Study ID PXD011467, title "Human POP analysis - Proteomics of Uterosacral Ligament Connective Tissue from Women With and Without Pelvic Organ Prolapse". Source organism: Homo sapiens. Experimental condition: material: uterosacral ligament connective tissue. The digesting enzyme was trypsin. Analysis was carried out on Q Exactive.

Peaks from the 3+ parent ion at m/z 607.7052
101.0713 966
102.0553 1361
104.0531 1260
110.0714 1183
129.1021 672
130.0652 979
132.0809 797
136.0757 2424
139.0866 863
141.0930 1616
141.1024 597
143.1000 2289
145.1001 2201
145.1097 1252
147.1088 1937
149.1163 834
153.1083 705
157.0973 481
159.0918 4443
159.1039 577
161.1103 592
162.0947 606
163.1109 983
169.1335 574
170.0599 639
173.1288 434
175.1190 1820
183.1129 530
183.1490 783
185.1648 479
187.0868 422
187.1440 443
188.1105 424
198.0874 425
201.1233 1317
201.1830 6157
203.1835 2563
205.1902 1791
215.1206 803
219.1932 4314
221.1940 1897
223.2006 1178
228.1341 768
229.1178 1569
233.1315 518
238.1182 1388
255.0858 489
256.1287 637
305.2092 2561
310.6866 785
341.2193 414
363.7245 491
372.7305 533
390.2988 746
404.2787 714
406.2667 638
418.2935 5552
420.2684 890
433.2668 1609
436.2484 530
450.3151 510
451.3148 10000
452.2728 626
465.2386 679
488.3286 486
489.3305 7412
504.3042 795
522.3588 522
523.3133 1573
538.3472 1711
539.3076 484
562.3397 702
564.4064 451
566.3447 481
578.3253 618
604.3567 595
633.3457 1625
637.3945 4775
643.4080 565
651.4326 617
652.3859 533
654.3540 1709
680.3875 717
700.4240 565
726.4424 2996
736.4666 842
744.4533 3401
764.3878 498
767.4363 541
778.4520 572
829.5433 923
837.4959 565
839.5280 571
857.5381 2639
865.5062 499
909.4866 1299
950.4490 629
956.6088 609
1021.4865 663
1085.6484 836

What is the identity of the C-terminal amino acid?
K, lysine.

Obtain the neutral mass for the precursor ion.
1820.094 Da; that is (m/z − 1.00728) times 3.

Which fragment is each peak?
102.06 immonium E; 159.09 immonium W; 238.12 internal PGT-H2O; 256.13 internal PGT; 305.21 tag ion; 310.69 y2-NH3++; 390.30 a1+; 418.29 b1+; 451.31 y1+; 489.33 b2+; 637.39 y2+; 643.41 b4+; 726.44 b5-H2O+; 736.47 y3+; 744.45 b5+; 829.54 a6+; 839.53 b6-H2O+; 857.54 b6+; 865.51 y4+; 956.61 b7+; 1085.65 b8+

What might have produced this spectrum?
  (+304.21)-LAPGTIVEVWK(+304.21) | 99%